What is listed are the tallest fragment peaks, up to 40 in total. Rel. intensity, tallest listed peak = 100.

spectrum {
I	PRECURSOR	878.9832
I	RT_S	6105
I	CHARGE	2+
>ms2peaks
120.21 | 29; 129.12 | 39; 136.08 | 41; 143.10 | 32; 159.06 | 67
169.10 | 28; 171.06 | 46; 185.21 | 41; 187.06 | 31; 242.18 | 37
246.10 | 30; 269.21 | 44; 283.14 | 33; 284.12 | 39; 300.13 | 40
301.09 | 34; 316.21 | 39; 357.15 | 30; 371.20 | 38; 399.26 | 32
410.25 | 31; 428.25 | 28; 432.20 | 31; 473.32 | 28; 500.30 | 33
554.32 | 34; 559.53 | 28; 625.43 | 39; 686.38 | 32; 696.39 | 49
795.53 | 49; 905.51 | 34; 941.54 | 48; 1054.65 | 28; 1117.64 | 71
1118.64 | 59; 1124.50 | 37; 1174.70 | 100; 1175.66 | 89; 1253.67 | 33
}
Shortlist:
1. AVLDALGPDGYLVNIAR (confidence 99%)
PTMs: none; Formula: C79H129N21O24; Precursor error: -0.0 ppm; Explained intensity: 45%; Measured neutral mass: 1755.952 Da; Residues the ladder does not order: A1-V2, A5-L6, P8-D9, G10-V13, N14-I15, A16-R17
Annotated peaks:
136.08  imm Y
143.10  a2
171.06  b2
246.10  y2
284.12  b3
371.20  a4
399.26  b4
473.32  y4
554.32  y5-18
559.53  y10^2+
905.51  y8
1054.65  b11-18
1117.64  y10
1118.64  y10 isotope
1174.70  y11
1175.66  y11 isotope

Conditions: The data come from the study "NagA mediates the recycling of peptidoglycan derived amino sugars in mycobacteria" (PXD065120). The sample was sourced from Mycolicibacterium smegmatis. Recorded for this sample: material: whole cells; medium: Middlebrook 7H9; time: mid-exponential phase (OD600 0.8); genotype: wild type. Peptides were produced with trypsin as the protease. Instrument of acquisition: Orbitrap Fusion. Fragment m/z values are accurate only to about 0.5.